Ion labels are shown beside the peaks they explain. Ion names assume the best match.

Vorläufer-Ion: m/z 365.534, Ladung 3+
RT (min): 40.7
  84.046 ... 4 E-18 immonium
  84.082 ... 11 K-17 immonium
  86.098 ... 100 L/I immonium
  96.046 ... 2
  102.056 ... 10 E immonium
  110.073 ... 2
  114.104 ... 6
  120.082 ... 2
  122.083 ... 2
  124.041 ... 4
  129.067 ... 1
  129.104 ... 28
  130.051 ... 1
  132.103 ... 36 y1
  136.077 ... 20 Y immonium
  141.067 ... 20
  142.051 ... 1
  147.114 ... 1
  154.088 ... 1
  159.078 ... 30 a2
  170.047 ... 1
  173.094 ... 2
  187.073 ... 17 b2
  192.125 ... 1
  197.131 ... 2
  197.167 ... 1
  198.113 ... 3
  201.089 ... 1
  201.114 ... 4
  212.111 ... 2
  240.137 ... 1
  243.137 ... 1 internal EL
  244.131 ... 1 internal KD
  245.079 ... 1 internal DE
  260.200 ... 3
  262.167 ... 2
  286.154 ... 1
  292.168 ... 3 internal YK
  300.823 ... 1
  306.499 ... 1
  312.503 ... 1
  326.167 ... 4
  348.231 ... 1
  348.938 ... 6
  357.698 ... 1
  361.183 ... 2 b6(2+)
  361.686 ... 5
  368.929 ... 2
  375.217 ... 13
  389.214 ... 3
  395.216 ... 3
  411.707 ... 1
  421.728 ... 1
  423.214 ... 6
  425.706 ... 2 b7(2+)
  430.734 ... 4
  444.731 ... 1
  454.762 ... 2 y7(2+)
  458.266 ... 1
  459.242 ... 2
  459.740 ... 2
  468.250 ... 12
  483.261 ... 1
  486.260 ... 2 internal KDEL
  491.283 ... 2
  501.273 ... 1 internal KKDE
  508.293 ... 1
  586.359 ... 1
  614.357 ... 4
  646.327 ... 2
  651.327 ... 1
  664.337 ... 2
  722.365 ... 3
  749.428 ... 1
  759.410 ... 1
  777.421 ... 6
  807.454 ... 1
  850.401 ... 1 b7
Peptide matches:
* GEYKKDELL, probability 95%
Modified residues: none | Calculated monoisotopic mass: 1093.5655 Da | Explained intensity: 56%

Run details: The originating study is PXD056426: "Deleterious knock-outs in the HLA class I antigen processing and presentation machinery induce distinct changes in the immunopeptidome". Derived from Homo sapiens. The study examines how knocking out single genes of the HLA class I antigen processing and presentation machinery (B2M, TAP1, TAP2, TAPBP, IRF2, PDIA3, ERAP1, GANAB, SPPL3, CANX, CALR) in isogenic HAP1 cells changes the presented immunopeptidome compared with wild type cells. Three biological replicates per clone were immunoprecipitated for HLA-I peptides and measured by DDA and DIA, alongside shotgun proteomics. Recorded for this sample: strain: HAP1; material: cultured cells; extract: HLA class I immunopeptides (W6/32 immunoprecipitation). The samples were not digested with a protease. The peptide ions were fragmented by HCD; the mass spectrometer was Q Exactive HF.